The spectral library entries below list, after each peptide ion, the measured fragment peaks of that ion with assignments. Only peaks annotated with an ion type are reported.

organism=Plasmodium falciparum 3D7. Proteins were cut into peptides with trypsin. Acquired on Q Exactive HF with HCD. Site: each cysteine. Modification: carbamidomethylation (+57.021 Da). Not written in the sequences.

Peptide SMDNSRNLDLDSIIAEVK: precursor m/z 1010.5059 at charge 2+
147.113	73	y1
173.129	14	internal SI-28
185.128	15	internal IA
191.085	17	a2
201.087	26	internal AE
201.123	24	internal SI
228.171	10	y2-18
229.118	10	internal LD
246.181	90	y2
298.139	16	internal LDS-18
314.171	17	internal IAE
316.150	11	internal LDS
357.213	41	y3-18
375.223	20	y3
446.261	46	y4
517.222	14	b9^2+
559.345	24	y5
573.764	14	b10^2+
665.792	56	b12-18^2+
666.284	43	b12-17^2+
674.795	44	b12^2+
731.330	12	b13^2+
759.462	10	y7
843.955	13	y15^2+
1033.441	100	b9
1146.518	20	b10
1261.549	80	b11
1330.568	45	b12-18
1348.580	72	b12
1461.665	65	b13
1574.744	14	b14
1774.834	38	b16
Est. probability: 99%

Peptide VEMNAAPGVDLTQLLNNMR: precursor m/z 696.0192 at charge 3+
155.081	24	internal PG
158.093	11	y1-17
175.119	36	y1
186.087	14	internal NA
201.123	48	a2
212.103	7	internal TQ-18
229.117	48	b2
230.113	17	internal TQ
242.149	11	internal QL
246.091	23	internal MN
254.150	22	internal PGV
257.124	14	internal NAA
306.160	11	y2
317.127	27	internal MNA
369.177	86	internal PGVD
403.175	9	y3-17
420.201	14	y3
446.168	9	internal EMNA
482.260	18	internal PGVDL
534.244	69	y4
545.233	13	b5
599.251	14	b6-17
616.281	19	b6
630.305	9	y5-17
647.328	100	y5
760.413	72	y6
871.449	18	y7-17
888.472	52	y7
989.520	51	y8
1102.603	14	y9
1217.628	17	y10
1470.776	9	y13
Est. probability: 99%